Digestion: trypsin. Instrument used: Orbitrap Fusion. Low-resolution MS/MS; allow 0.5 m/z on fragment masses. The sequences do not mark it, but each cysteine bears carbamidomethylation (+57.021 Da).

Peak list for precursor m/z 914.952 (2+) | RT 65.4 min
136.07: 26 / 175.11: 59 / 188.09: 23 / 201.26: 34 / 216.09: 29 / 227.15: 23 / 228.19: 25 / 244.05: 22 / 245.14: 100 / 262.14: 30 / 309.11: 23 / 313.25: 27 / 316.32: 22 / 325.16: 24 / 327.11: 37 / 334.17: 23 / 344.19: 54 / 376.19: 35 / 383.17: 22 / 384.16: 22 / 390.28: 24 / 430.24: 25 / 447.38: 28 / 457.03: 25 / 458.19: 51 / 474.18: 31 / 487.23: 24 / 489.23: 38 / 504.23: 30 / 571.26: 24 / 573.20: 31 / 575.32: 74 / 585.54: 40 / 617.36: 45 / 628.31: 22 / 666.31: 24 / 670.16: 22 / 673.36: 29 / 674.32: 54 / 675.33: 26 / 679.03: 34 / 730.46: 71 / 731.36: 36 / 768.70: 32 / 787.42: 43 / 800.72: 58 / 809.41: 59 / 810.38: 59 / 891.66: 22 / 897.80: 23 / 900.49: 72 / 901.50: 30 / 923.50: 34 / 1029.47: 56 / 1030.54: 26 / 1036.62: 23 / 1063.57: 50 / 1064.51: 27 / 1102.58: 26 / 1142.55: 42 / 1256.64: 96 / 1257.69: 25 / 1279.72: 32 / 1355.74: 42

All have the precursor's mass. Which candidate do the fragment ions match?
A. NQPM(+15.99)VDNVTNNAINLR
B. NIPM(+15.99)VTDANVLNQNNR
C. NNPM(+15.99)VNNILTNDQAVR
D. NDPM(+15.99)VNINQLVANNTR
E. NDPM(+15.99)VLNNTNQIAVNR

D

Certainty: secure, 98%
Annotation:
* 175.11 = y(1)
* 309.11 = b(3)-H2O
* 327.11 = b(3)
* 390.28 = y(3)
* 457.03 = b(4)-NH3
* 458.19 = y(8) 2+
* 474.18 = b(4)
* 487.23 = y(4)-NH3
* 504.23 = y(4)
* 573.20 = b(5)
* 575.32 = y(5)
* 670.16 = b(6)-NH3
* 674.32 = y(6)
* 675.33 = y(6) iso1
* 787.42 = y(7)
* 800.72 = y(14) 2+
* 1029.47 = y(9)
* 1030.54 = y(9) iso1
* 1142.55 = y(10)
* 1256.64 = y(11)
* 1257.69 = y(11) iso1
* 1355.74 = y(12)